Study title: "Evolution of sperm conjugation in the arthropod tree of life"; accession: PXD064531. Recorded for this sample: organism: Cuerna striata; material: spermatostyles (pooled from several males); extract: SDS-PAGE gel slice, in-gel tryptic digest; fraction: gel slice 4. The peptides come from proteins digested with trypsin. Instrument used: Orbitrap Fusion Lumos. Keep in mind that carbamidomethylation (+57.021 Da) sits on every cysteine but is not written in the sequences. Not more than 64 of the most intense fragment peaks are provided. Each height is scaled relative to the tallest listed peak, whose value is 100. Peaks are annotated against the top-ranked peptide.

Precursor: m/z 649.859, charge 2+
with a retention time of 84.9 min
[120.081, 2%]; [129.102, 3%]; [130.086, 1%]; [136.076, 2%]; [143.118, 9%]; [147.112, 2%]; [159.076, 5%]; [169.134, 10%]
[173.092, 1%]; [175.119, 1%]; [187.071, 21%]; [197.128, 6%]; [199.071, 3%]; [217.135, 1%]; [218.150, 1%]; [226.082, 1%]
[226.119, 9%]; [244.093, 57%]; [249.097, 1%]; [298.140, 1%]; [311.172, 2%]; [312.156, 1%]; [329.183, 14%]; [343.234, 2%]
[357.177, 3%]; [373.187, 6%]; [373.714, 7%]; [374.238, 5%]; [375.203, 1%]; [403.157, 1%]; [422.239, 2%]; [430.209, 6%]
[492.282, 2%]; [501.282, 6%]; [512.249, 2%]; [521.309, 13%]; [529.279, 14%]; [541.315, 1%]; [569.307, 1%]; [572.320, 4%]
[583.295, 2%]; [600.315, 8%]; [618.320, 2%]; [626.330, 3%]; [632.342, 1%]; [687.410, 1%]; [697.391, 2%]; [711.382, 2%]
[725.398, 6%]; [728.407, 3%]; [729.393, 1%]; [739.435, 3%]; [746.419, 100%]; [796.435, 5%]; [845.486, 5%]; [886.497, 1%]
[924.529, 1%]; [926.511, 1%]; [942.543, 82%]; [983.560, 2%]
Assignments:
120.08,imm F
129.10,y1-H2O
130.09,y1-NH3
147.11,y1
159.08,a2
169.13,int PV-CO
187.07,b2
197.13,int PV
218.15,y2
226.08,b3-H2O
226.12,int PQ
244.09,b3
329.18,a4
357.18,b4
373.19,int PQF
373.71,y7(2+)
374.24,y4
375.20,int FGVA
422.24,int PVPQ
430.21,int PQFG
521.31,y5
529.28,int PQFGV
569.31,int PVPQF
600.32,int PQFGVA
626.33,int PVPQFG
632.34,b7-H2O
729.39,y7-NH3
746.42,y7
845.49,y8
942.54,y9
Sequence: DAGIPVPQFGVAK (prob. 0.99)
Modifications: none
Chemical formula: C60H95N15O17
Calculated monoisotopic mass: 1297.7030 Da
Share of listed intensity explained: 85%
Cleavages seen: 9 of 12
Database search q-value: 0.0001
From protein: Succinate--CoA ligase [ADP-forming] subunit beta, mitochondrial (g.22201, A0A1B6FSU6)
Protein positions: 52-64